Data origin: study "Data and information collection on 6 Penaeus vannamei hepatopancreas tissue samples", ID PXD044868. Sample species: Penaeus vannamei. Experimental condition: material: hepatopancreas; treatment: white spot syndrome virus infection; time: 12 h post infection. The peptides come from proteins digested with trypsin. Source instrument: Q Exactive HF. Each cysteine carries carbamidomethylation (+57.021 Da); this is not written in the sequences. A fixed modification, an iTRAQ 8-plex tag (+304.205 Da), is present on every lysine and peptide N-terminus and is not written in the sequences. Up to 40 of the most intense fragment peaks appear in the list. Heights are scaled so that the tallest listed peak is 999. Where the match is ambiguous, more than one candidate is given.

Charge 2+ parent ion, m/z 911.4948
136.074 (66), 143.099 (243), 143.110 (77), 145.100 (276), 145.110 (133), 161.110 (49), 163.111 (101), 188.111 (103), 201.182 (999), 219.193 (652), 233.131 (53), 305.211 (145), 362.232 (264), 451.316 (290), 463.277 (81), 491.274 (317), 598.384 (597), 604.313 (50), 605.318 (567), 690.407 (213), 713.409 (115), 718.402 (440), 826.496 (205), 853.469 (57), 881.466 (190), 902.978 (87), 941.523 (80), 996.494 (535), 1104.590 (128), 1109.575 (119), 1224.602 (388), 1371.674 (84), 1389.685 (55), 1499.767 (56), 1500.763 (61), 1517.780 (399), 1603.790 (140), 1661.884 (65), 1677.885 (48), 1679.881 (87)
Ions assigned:
y1+ +K 451.32
y2+ +F 598.38
y3+ +D 713.41
y4+ +L 826.50
y5+ +D 941.52
y6+ +Y 1104.59
b1+ +G 362.23
b2+ +E 491.27
b3+ +N 605.32
b4+ +I 718.40
b5+ +Y 881.47
b6+ +D 996.49
b7+ +L 1109.58
b8+ +D 1224.60
b9+ +F 1371.67
a2+ 463.28
a4+ 690.41
a5+ 853.47
precursor-NH3++ 902.98
imm. Y 136.07
tag ion 305.21
Potential peptides:
- GENIYDLDFK - 99%
Mods: only the fixed ones | Chemical formula: C69[13C]14H128N18[15N]2O25 | Monoisotopic mass: 1820.9770 Da | Mass error: -1.1 ppm | Cleavages seen: 9 of 9 | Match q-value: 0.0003